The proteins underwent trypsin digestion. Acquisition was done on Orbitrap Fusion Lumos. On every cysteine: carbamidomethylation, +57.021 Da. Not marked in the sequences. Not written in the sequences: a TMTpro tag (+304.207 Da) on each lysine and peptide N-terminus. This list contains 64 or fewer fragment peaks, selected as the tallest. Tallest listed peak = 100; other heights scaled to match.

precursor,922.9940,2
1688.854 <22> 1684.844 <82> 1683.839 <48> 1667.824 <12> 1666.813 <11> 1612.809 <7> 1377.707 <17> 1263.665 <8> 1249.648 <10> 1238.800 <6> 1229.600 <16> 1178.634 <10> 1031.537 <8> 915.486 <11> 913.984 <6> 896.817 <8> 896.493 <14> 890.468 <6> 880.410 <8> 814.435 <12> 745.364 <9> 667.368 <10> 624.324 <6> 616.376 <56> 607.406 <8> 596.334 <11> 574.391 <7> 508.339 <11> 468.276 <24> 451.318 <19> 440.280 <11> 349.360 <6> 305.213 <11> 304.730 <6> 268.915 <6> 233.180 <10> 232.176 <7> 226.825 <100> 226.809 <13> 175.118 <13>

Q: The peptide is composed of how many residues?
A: 13 residues.

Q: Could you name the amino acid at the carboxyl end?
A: Arginine, symbol R.

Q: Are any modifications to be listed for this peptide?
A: None.

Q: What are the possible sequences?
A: YQAFTQADLTNLR (confidence 99%)

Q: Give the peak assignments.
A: 175.118 [y1]; 305.213 [intact tag]; 440.280 [a1]; 468.276 [b1]; 596.334 [b2]; 616.376 [y5]; 667.368 [b3]; 814.435 [b4]; 913.984 [parent-H2O^2]; 915.486 [b5]; 1031.537 [y9]; 1229.600 [b8]; 1249.648 [y11]; 1377.707 [y12]

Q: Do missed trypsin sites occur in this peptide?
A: No, none.

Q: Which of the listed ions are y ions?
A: y1, y5, y9, y11 and y12.

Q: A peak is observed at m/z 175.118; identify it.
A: Identity of m/z 175.118: y1 - the last residue (R), charge 1+.